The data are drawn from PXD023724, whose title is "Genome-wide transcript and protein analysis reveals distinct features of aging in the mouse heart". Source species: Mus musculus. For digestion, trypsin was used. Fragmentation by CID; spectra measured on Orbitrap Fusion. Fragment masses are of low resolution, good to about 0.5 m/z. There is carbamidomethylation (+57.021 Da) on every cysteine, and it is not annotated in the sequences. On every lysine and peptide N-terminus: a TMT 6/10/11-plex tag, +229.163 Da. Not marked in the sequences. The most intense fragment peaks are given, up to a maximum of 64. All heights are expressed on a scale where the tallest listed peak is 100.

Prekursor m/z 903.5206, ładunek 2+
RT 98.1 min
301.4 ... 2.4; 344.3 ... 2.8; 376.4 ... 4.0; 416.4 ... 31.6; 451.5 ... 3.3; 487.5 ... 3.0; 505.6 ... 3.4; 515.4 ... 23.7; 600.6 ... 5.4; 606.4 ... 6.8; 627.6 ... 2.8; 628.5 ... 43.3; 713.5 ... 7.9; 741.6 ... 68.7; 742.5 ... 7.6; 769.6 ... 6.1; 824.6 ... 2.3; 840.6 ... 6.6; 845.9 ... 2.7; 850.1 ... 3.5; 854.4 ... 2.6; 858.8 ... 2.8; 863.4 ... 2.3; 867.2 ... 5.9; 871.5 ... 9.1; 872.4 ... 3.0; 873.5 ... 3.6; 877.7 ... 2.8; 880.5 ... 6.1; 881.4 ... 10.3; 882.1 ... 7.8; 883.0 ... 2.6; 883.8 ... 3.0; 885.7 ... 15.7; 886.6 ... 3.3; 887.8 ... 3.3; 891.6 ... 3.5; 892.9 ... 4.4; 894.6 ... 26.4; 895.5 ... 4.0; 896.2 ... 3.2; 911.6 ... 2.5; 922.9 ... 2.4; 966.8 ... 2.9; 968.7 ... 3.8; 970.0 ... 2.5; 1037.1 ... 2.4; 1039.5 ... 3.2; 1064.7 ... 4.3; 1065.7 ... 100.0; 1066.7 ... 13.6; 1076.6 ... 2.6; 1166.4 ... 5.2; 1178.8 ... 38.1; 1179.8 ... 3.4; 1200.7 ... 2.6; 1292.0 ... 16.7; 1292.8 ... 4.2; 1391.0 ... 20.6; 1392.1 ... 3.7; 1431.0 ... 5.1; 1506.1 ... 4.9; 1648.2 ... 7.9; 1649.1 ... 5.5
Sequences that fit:
1) ADVILPGAAYTEK | 99%
Modified residues: only the fixed ones; Chemical formula: C77[13C]8H138N16[15N]2O24; Error: -4.1 ppm; Bonds covered: 12 of 12; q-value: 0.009; From protein: NADH-ubiquinone oxidoreductase 75 kDa subunit, mitochondrial (Ndufs1, Q91VD9); Protein positions: 580-592; Measured neutral mass: 1805.027 Da; Order not fixed by the main ion series: none
Peaks accounted for:
mz,ion
301.4,b1
376.4,y1
416.4,b2
505.6,y2
515.4,b3
600.6,a4
606.4,y3
628.5,b4
713.5,a5
741.6,b5
742.5,b5 isotope
769.6,y4
840.6,y5
877.7,b7-H2O
911.6,y6
966.8,b8
968.7,y7
1065.7,y8
1066.7,y8 isotope
1178.8,y9
1179.8,y9 isotope
1200.7,b10
1292.0,y10
1292.8,y10 isotope
1391.0,y11
1392.1,y11 isotope
1431.0,b12